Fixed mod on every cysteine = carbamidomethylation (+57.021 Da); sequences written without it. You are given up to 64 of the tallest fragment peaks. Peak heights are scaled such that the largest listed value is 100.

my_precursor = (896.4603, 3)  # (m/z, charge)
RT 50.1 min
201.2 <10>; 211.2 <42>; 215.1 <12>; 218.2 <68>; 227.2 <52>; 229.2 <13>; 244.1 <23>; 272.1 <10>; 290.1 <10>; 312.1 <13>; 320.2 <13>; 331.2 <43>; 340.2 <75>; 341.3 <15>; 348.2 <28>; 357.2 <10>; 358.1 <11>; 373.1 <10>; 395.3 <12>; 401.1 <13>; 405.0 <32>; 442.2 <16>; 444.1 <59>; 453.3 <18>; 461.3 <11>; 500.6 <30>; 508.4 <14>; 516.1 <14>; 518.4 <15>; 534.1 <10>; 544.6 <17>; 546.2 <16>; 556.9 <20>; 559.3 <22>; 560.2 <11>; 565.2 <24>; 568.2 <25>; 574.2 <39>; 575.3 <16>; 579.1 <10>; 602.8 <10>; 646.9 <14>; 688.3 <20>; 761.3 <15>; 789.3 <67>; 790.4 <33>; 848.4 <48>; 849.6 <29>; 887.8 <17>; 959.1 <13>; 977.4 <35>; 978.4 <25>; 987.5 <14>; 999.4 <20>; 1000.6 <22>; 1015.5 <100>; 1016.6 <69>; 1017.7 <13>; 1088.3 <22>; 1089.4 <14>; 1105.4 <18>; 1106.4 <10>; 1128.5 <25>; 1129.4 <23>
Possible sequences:
1) ILPLHPESGAPLELDQECEDLLAK 0.99
PTMs: only the fixed ones; Formula: C118H191N29O40S; Calculated monoisotopic mass: 2686.3524 Da; Bonds covered: 12 of 23; Organism: Bacillus subtilis
Peaks accounted for:
218.2,y2 +AK
331.2,y3 +L
444.1,y4 +L
559.3,y5 +D
688.3,y6 +E
848.4,y7 +C
977.4,y8 +E
1105.4,y9 +Q
227.2,b2 +IL
574.2,b5 +PLH
1015.5,b10
508.4,b10++
556.9,b11++ +P
1000.6,b18++
201.2,y2-NH3
1088.3,y9-NH3
560.2,y5 isotope
575.3,b5 isotope
978.4,y8 isotope
1016.6,b10 isotope
1089.4,y9-NH3 isotope
1106.4,y9 isotope

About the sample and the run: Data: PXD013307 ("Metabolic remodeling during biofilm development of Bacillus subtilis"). Organism(s): Bacillus subtilis subsp. subtilis NCIB 3610 = ATCC 6051 = DSM 10. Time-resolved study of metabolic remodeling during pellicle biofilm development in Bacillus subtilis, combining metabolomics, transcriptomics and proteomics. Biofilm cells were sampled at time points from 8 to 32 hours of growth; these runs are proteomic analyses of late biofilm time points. The sample: strain: NCIB 3610; material: pellicle biofilm cells; time: 28 h. The enzyme used for digestion was trypsin. These are HCD spectra. MS2 resolution: low (0.5 m/z tolerance).